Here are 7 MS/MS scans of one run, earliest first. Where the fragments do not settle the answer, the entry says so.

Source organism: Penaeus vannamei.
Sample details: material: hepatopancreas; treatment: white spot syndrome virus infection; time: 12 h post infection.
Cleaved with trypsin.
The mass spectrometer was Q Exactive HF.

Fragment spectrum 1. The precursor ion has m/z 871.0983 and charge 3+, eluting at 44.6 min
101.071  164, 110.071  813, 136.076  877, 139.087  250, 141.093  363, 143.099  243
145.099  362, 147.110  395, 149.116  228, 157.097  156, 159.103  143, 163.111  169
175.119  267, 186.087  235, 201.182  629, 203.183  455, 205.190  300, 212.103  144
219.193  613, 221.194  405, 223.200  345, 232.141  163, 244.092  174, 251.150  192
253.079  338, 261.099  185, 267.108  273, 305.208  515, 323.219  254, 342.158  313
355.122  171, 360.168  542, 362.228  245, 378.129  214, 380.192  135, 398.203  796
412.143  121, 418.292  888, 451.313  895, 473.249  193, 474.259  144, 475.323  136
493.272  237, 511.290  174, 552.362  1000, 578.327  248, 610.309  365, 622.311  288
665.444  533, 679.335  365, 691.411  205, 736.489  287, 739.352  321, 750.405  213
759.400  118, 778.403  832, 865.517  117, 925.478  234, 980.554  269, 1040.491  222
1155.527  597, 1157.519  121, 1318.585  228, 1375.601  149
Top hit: [+304.2054]-GMEGVFN[+0.9840]DYGQQDEALTK[+304.2054] (99%)
Modified residues: an iTRAQ 8-plex tag on the N-terminus, deamidation on N7 and an iTRAQ 8-plex tag on K18
Formula: C99[13C]14H175N27[15N]2O39S
Cleavages seen: 16 of 17
Measured neutral mass: 2610.273 Da
Peaks accounted for:
101.071  164 (Q immonium), 110.071  813 (none), 136.076  877 (Y immonium), 139.087  250 (none), 141.093  363 (none), 143.099  243 (none)
145.099  362 (none), 147.110  395 (none), 149.116  228 (none), 157.097  156 (none), 159.103  143 (none), 163.111  169 (none)
175.119  267 (none), 186.087  235 (none), 201.182  629 (none), 203.183  455 (none), 205.190  300 (none), 212.103  144 (none)
219.193  613 (none), 221.194  405 (none), 223.200  345 (none), 232.141  163 (none), 244.092  174 (none), 251.150  192 (none)
253.079  338 (none), 261.099  185 (none), 267.108  273 (none), 305.208  515 (cleaved tag), 323.219  254 (none), 342.158  313 (none)
355.122  171 (none), 360.168  542 (none), 362.228  245 (b1), 378.129  214 (internal FN[+0.9840]D), 380.192  135 (none), 398.203  796 (none)
412.143  121 (none), 418.292  888 (none), 451.313  895 (y1), 473.249  193 (none), 474.259  144 (none), 475.323  136 (none)
493.272  237 (b2), 511.290  174 (none), 552.362  1000 (y2), 578.327  248 (none), 610.309  365 (none), 622.311  288 (b3)
665.444  533 (y3), 679.335  365 (b4), 691.411  205 (none), 736.489  287 (y4), 739.352  321 (none), 750.405  213 (a5)
759.400  118 (none), 778.403  832 (b5), 865.517  117 (y5), 925.478  234 (b6), 980.554  269 (y6), 1040.491  222 (b7)
1155.527  597 (b8), 1157.519  121 (none), 1318.585  228 (b9), 1375.601  149 (b10)

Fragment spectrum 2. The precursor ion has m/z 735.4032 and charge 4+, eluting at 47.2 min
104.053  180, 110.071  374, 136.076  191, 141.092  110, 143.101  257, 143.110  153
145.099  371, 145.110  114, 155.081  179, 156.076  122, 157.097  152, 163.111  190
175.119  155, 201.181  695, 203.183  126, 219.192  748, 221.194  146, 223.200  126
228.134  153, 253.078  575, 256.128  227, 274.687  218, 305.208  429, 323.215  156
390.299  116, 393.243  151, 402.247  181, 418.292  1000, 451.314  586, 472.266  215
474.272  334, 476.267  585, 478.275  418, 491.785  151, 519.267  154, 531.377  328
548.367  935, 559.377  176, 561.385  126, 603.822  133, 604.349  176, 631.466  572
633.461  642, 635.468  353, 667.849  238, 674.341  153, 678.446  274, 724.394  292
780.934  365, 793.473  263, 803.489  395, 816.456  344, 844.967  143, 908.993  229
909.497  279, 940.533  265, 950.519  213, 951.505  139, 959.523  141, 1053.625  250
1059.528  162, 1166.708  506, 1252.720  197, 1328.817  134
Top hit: [+304.2054]-IADSFRPN[+0.9840]QILAGQTMSPGTPK[+304.2054] (90%)
Modified residues: an iTRAQ 8-plex tag on the N-terminus, deamidation on N8 and an iTRAQ 8-plex tag on K22
Formula: C115[13C]14H212N34[15N]2O39S
Cleavages seen: 13 of 21
Measured neutral mass: 2937.584 Da
Peaks accounted for:
104.053  180 (M immonium), 110.071  374 (none), 136.076  191 (none), 141.092  110 (none), 143.101  257 (none), 143.110  153 (none)
145.099  371 (none), 145.110  114 (none), 155.081  179 (none), 156.076  122 (none), 157.097  152 (none), 163.111  190 (none)
175.119  155 (none), 201.181  695 (none), 203.183  126 (none), 219.192  748 (none), 221.194  146 (none), 223.200  126 (none)
228.134  153 (none), 253.078  575 (none), 256.128  227 (internal PGT), 274.687  218 (y2++), 305.208  429 (cleaved tag), 323.215  156 (none)
390.299  116 (a1), 393.243  151 (y5-H2O++), 402.247  181 (y5++), 418.292  1000 (b1), 451.314  586 (y1), 472.266  215 (none)
474.272  334 (none), 476.267  585 (none), 478.275  418 (none), 491.785  151 (none), 519.267  154 (none), 531.377  328 (none)
548.367  935 (y2), 559.377  176 (none), 561.385  126 (none), 603.822  133 (b8++), 604.349  176 (b3), 631.466  572 (none)
633.461  642 (none), 635.468  353 (none), 667.849  238 (b9++), 674.341  153 (none), 678.446  274 (none), 724.394  292 (b10++)
780.934  365 (b11++), 793.473  263 (none), 803.489  395 (y5), 816.456  344 (b12++), 844.967  143 (b13++), 908.993  229 (b14++)
909.497  279 (b14++ 13C), 940.533  265 (none), 950.519  213 (b15-H2O++), 951.505  139 (none), 959.523  141 (b15++), 1053.625  250 (none)
1059.528  162 (b17-H2O++), 1166.708  506 (none), 1252.720  197 (none), 1328.817  134 (none)

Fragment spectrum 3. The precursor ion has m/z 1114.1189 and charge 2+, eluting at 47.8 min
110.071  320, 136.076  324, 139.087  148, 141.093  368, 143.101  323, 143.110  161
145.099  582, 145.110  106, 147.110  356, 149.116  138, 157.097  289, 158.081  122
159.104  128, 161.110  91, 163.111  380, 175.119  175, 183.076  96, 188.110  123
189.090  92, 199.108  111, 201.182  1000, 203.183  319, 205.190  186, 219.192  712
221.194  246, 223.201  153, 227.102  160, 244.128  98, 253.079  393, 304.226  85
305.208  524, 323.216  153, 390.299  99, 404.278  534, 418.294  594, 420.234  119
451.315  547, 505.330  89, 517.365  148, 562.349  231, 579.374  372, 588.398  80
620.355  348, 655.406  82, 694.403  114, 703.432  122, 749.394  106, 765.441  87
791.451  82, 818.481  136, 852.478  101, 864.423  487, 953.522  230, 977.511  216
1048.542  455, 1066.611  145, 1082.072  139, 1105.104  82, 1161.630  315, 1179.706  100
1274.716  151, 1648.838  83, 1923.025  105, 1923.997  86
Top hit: [+304.2054]-LSDEN[+0.9840]LALITSADQK[+304.2054] (99%)
Modified residues: an iTRAQ 8-plex tag on the N-terminus, deamidation on N5 and an iTRAQ 8-plex tag on K15
Formula: C82[13C]14H163N23[15N]2O34
Cleavages seen: 14 of 14
Measured neutral mass: 2226.223 Da
Peaks accounted for:
110.071  320 (none), 136.076  324 (none), 139.087  148 (none), 141.093  368 (none), 143.101  323 (none), 143.110  161 (none)
145.099  582 (none), 145.110  106 (none), 147.110  356 (none), 149.116  138 (none), 157.097  289 (none), 158.081  122 (none)
159.104  128 (none), 161.110  91 (none), 163.111  380 (none), 175.119  175 (none), 183.076  96 (none), 188.110  123 (none)
189.090  92 (none), 199.108  111 (none), 201.182  1000 (none), 203.183  319 (none), 205.190  186 (none), 219.192  712 (none)
221.194  246 (none), 223.201  153 (none), 227.102  160 (none), 244.128  98 (none), 253.079  393 (none), 304.226  85 (none)
305.208  524 (none), 323.216  153 (none), 390.299  99 (a1), 404.278  534 (none), 418.294  594 (b1), 420.234  119 (none)
451.315  547 (y1), 505.330  89 (b2), 517.365  148 (none), 562.349  231 (y2-NH3), 579.374  372 (y2), 588.398  80 (none)
620.355  348 (b3), 655.406  82 (none), 694.403  114 (y3), 703.432  122 (none), 749.394  106 (b4), 765.441  87 (y4)
791.451  82 (none), 818.481  136 (none), 852.478  101 (y5), 864.423  487 (b5), 953.522  230 (y6), 977.511  216 (b6)
1048.542  455 (b7), 1066.611  145 (y7), 1082.072  139 (none), 1105.104  82 (parent-H2O++), 1161.630  315 (b8), 1179.706  100 (y8)
1274.716  151 (b9), 1648.838  83 (b13), 1923.025  105 (none), 1923.997  86 (none)

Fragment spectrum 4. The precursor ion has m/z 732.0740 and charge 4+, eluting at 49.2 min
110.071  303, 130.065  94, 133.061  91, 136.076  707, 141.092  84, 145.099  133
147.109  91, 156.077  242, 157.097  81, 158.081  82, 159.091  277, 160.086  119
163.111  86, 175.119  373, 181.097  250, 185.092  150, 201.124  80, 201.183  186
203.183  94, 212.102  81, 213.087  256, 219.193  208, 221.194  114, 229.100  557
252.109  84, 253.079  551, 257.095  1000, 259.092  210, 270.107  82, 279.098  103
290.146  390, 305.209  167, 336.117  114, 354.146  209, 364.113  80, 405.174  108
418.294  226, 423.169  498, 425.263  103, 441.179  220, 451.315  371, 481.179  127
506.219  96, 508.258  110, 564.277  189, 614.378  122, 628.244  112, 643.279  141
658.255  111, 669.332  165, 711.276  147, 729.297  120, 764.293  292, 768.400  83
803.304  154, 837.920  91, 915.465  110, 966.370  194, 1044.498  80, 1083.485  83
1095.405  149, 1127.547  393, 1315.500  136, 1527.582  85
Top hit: HNNDFTYDQTNYDGLPDFVEDLHR (90%)
Modified residues: none
Formula: C128H177N35O45
Cleavages seen: 10 of 23
Measured neutral mass: 2924.267 Da
Peaks accounted for:
110.071  303 (H immonium), 130.065  94 (none), 133.061  91 (none), 136.076  707 (Y immonium), 141.092  84 (none), 145.099  133 (none)
147.109  91 (none), 156.077  242 (none), 157.097  81 (none), 158.081  82 (none), 159.091  277 (none), 160.086  119 (none)
163.111  86 (none), 175.119  373 (y1), 181.097  250 (none), 185.092  150 (none), 201.124  80 (none), 201.183  186 (none)
203.183  94 (none), 212.102  81 (none), 213.087  256 (none), 219.193  208 (none), 221.194  114 (none), 229.100  557 (none)
252.109  84 (b2), 253.079  551 (none), 257.095  1000 (none), 259.092  210 (none), 270.107  82 (none), 279.098  103 (none)
290.146  390 (none), 305.209  167 (none), 336.117  114 (internal YDG), 354.146  209 (none), 364.113  80 (none), 405.174  108 (none)
418.294  226 (none), 423.169  498 (none), 425.263  103 (y3), 441.179  220 (none), 451.315  371 (none), 481.179  127 (b4)
506.219  96 (none), 508.258  110 (none), 564.277  189 (y9++), 614.378  122 (none), 628.244  112 (b5), 643.279  141 (none)
658.255  111 (none), 669.332  165 (y5), 711.276  147 (none), 729.297  120 (b6), 764.293  292 (none), 768.400  83 (y6)
803.304  154 (none), 837.920  91 (none), 915.465  110 (y7), 966.370  194 (none), 1044.498  80 (none), 1083.485  83 (none)
1095.405  149 (none), 1127.547  393 (y9), 1315.500  136 (none), 1527.582  85 (none)

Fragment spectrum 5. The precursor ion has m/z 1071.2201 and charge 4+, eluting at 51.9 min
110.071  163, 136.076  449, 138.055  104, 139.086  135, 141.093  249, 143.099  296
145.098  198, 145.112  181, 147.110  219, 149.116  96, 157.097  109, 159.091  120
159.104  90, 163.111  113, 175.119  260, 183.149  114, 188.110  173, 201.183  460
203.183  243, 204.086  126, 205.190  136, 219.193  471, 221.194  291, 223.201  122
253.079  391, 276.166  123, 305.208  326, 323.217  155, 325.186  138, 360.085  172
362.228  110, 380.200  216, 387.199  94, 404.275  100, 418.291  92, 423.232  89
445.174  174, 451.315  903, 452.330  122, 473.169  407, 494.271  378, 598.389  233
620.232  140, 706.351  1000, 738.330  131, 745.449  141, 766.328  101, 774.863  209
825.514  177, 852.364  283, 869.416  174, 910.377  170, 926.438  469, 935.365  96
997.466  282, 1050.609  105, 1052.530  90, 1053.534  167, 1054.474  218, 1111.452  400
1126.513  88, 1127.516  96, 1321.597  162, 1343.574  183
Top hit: [+304.2054]-GTC[+57.0215]N[+0.9840]GDSGGPLNLN[+0.9840]GM[+15.9949]TYGITSFGSSAGC[+57.0215]EAGYPDAFTR (70%); [+304.2054]-GTC[+57.0215]N[+0.9840]GDSGGPLNLNGM[+15.9949]TYGITSFGSSAGC[+57.0215]EAGYPDAFTR isolated at M+1 (15%); something else (15%)
Measured neutral mass: 4280.851 Da
Peaks accounted for under the best match:
110.071  163 (none), 136.076  449 (Y immonium), 138.055  104 (none), 139.086  135 (none), 141.093  249 (none), 143.099  296 (none)
145.098  198 (none), 145.112  181 (none), 147.110  219 (none), 149.116  96 (none), 157.097  109 (none), 159.091  120 (none)
159.104  90 (none), 163.111  113 (none), 175.119  260 (y1), 183.149  114 (none), 188.110  173 (none), 201.183  460 (none)
203.183  243 (none), 204.086  126 (none), 205.190  136 (none), 219.193  471 (none), 221.194  291 (none), 223.201  122 (none)
253.079  391 (none), 276.166  123 (y2), 305.208  326 (none), 323.217  155 (none), 325.186  138 (internal PLN), 360.085  172 (none)
362.228  110 (b1), 380.200  216 (none), 387.199  94 (none), 404.275  100 (none), 418.291  92 (none), 423.232  89 (y3)
445.174  174 (none), 451.315  903 (none), 452.330  122 (none), 473.169  407 (none), 494.271  378 (y4), 598.389  233 (none)
620.232  140 (none), 706.351  1000 (y6), 738.330  131 (b4), 745.449  141 (none), 766.328  101 (none), 774.863  209 (none)
825.514  177 (none), 852.364  283 (none), 869.416  174 (y7), 910.377  170 (b6), 926.438  469 (y8), 935.365  96 (none)
997.466  282 (y9), 1050.609  105 (none), 1052.530  90 (none), 1053.534  167 (none), 1054.474  218 (none), 1111.452  400 (b9)
1126.513  88 (y10), 1127.516  96 (y10 13C), 1321.597  162 (b11), 1343.574  183 (y12)

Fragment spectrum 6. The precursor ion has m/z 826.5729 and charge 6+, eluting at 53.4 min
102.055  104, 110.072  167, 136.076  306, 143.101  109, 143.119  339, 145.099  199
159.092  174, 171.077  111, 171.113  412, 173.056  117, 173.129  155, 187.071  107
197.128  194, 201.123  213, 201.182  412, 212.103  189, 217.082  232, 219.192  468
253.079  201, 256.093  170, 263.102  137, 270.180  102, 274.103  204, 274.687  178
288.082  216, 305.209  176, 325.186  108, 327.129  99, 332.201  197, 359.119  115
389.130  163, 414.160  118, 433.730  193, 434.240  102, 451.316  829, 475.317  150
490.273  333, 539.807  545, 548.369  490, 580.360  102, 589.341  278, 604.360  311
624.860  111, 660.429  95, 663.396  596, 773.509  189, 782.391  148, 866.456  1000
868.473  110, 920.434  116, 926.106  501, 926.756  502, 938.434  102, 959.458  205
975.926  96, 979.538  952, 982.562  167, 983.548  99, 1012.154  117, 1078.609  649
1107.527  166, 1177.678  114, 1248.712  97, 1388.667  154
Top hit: [+304.2054]-GLEFDLVVAVTDGDADSAVPNLHENTEYNHYGSHGVYPDK[+304.2054] isolated at M+1 (40%); [+304.2054]-GLEFDLVVAVTDGDADSAVPN[+0.9840]LHENTEYNHYGSHGVYPDK[+304.2054] (15%); [+304.2054]-GLEFDLVVAVTDGDADSAVPNLHENTEYN[+0.9840]HYGSHGVYPDK[+304.2054] (15%); [+304.2054]-GLEFDLVVAVTDGDADSAVPNLHEN[+0.9840]TEYNHYGSHGVYPDK[+304.2054] (15%); something else (15%)
Measured neutral mass: 4953.394 Da (M+1 peak)
Peaks accounted for under the best match:
102.055  104 (E immonium), 110.072  167 (H immonium), 136.076  306 (Y immonium), 143.101  109 (none), 143.119  339 (none), 145.099  199 (none)
159.092  174 (none), 171.077  111 (none), 171.113  412 (none), 173.056  117 (none), 173.129  155 (none), 187.071  107 (none)
197.128  194 (none), 201.123  213 (none), 201.182  412 (none), 212.103  189 (none), 217.082  232 (none), 219.192  468 (none)
253.079  201 (none), 256.093  170 (internal TDG-H2O), 263.102  137 (none), 270.180  102 (internal VVA), 274.103  204 (internal TDG), 274.687  178 (none)
288.082  216 (internal DGD), 305.209  176 (cleaved tag), 325.186  108 (internal PNL), 327.129  99 (none), 332.201  197 (y3++), 359.119  115 (internal DGDA)
389.130  163 (internal TDGD), 414.160  118 (none), 433.730  193 (none), 434.240  102 (none), 451.316  829 (y1), 475.317  150 (b2)
490.273  333 (none), 539.807  545 (none), 548.369  490 (none), 580.360  102 (none), 589.341  278 (none), 604.360  311 (b3)
624.860  111 (none), 660.429  95 (none), 663.396  596 (y3), 773.509  189 (none), 782.391  148 (y11++), 866.456  1000 (b5)
868.473  110 (none), 920.434  116 (none), 926.106  501 (none), 926.756  502 (none), 938.434  102 (none), 959.458  205 (none)
975.926  96 (none), 979.538  952 (b6), 982.562  167 (none), 983.548  99 (none), 1012.154  117 (none), 1078.609  649 (b7)
1107.527  166 (none), 1177.678  114 (b8), 1248.712  97 (b9), 1388.667  154 (none)

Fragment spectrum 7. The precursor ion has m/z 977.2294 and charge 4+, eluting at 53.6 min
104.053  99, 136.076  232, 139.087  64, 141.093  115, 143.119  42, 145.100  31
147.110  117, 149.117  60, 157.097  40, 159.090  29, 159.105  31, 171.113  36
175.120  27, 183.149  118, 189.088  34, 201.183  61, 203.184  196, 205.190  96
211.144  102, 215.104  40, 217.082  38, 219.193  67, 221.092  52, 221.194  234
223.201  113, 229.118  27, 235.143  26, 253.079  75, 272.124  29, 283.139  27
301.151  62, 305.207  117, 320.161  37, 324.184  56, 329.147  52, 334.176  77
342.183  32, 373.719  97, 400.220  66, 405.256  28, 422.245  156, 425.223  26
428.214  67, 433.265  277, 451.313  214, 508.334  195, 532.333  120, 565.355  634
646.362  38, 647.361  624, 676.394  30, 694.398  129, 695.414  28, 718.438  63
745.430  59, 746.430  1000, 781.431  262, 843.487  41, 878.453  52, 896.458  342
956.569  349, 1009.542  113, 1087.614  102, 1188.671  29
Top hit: [+304.2054]-QVN[+0.9840]VPVMTNADC[+57.0215]DSVYGIVGDGVVC[+57.0215]IDGTGGK[+304.2054] (90%)
Modified residues: an iTRAQ 8-plex tag on the N-terminus, deamidation on N3, carbamidomethylation on C12, carbamidomethylation on C25 and an iTRAQ 8-plex tag on K32
Formula: C151[13C]14H269N43[15N]2O57S3
Cleavages seen: 8 of 31
Measured neutral mass: 3904.888 Da
Peaks accounted for:
104.053  99 (M immonium), 136.076  232 (Y immonium), 139.087  64 (none), 141.093  115 (none), 143.119  42 (none), 145.100  31 (none)
147.110  117 (none), 149.117  60 (none), 157.097  40 (internal VG), 159.090  29 (none), 159.105  31 (none), 171.113  36 (none)
175.120  27 (none), 183.149  118 (none), 189.088  34 (none), 201.183  61 (none), 203.184  196 (none), 205.190  96 (none)
211.144  102 (none), 215.104  40 (none), 217.082  38 (none), 219.193  67 (none), 221.092  52 (none), 221.194  234 (none)
223.201  113 (none), 229.118  27 (internal ID), 235.143  26 (none), 253.079  75 (none), 272.124  29 (none), 283.139  27 (none)
301.151  62 (none), 305.207  117 (cleaved tag), 320.161  37 (none), 324.184  56 (none), 329.147  52 (none), 334.176  77 (none)
342.183  32 (none), 373.719  97 (none), 400.220  66 (none), 405.256  28 (none), 422.245  156 (none), 425.223  26 (none)
428.214  67 (none), 433.265  277 (b1), 451.313  214 (y1), 508.334  195 (y2), 532.333  120 (b2), 565.355  634 (y3)
646.362  38 (none), 647.361  624 (b3), 676.394  30 (none), 694.398  129 (none), 695.414  28 (none), 718.438  63 (a4)
745.430  59 (none), 746.430  1000 (b4), 781.431  262 (none), 843.487  41 (b5), 878.453  52 (none), 896.458  342 (none)
956.569  349 (none), 1009.542  113 (none), 1087.614  102 (none), 1188.671  29 (none)